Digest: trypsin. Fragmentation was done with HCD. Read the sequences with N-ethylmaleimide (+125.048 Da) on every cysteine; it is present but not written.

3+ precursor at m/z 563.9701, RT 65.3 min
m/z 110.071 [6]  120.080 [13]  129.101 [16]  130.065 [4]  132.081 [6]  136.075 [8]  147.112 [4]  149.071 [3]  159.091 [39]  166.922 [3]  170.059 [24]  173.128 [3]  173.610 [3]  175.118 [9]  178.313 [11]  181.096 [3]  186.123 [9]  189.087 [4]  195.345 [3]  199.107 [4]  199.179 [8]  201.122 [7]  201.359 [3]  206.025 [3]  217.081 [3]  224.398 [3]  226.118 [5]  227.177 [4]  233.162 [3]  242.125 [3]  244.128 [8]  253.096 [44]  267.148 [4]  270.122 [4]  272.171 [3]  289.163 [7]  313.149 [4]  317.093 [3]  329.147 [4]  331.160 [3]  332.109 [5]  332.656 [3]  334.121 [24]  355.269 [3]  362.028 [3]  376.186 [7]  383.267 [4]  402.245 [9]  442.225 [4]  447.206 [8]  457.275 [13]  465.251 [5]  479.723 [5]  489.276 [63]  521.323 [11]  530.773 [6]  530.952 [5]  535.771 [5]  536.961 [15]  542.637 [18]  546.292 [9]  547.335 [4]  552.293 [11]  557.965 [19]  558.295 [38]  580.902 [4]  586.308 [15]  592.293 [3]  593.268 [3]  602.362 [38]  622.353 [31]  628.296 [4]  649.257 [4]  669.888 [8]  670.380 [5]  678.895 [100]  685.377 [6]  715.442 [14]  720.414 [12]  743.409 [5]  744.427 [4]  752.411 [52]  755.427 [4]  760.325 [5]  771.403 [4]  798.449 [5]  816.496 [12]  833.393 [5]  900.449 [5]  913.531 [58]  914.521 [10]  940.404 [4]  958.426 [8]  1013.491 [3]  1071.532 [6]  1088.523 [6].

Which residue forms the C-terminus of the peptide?
It is arginine (R).

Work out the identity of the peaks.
[(175.118, "y_1 +R"), (289.163, "y_2 +N"), (402.245, "y_3 +I"), (489.276, "y_4 +S"), (602.362, "y_5 +I"), (715.442, "y_6 +L"), (816.496, "y_7 +T"), (913.531, "y_8 +P"), (457.275, "y_8^2+"), (521.323, "y_9^2+ +K"), (622.353, "y_11^2+ +SD"), (678.895, "y_12^2+ +L"), (752.411, "y_13^2+ +M(+15.99)"), (334.121, "b_2 +WM(+15.99)"), (447.206, "b_3 +L"), (649.257, "b_5 +SD"), (669.888, "y_12-H2O^2+"), (670.380, "y_12-NH3^2+"), (720.414, "y_13-CH4SO^2+"), (743.409, "y_13-H2O^2+"), (270.122, "b_2-CH4SO"), (760.325, "b_6-NH3"), (958.426, "b_8-NH3"), (479.723, "b_8-NH3^2+"), (535.771, "b_9-H2O^2+"), (542.637, "p-CH4SO^3+"), (557.965, "p-H2O^3+"), (558.295, "p-NH3^3+"), (173.128, "int(LS-CO)"), (181.096, "int(PT-H2O)"), (199.107, "int(PT)"), (199.179, "int(LI-CO)"), (201.122, "int(LS)"), (227.177, "int(LI)"), (244.128, "int(DK)"), (313.149, "int(SDK-H2O)"), (331.160, "int(SDK)"), (442.225, "int(DKPT)"), (159.091, "Imm-W")]

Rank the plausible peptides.
1. WM(+15.99)LSDKPTLISINR (prob. 0.99)

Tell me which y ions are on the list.
y1, y2, y3, y4, y5, y6, y7, y8, y9, y11, y12 and y13.

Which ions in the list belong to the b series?
b2, b3 and b5.

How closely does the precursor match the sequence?
Theoretical m/z 563.9713; mass error -2.1 ppm.